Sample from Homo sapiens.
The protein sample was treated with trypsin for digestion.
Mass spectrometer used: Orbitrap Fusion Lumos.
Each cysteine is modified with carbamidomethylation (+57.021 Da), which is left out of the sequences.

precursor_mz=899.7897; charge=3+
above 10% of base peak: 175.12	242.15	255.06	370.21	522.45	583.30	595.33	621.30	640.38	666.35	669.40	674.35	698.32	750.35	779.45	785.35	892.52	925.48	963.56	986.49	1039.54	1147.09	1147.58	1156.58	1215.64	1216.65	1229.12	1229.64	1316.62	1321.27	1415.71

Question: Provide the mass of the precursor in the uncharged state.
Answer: Subtract 1.00728 from the m/z and multiply the result by 3: 2696.347 Da.

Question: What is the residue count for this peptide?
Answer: Residue count: 24.

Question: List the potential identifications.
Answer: LQYSQDIPSHLADEHALIASYVAR
Confidence: firm

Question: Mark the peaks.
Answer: 175.12 -> y1, 242.15 -> b2, 595.33 -> y5, 666.35 -> y6, 779.45 -> y7, 892.52 -> y8, 925.48 -> y17²⁺, 963.56 -> y9, 1039.54 -> y19²⁺, 1147.09 -> y21²⁺, 1229.64 -> y11, 1415.71 -> y13

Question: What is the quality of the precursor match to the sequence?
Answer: From the calculated m/z, 899.7926, an error of -3.2 ppm follows.

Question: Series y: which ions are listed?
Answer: y1, y5, y6, y7, y8, y9, y11, y13, y17, y19 and y21.

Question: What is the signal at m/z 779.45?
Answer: The peak at m/z 779.45 belongs to y7, i.e. the last 7 residues (IASYVAR), charge 1+.

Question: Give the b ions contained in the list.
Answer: b2.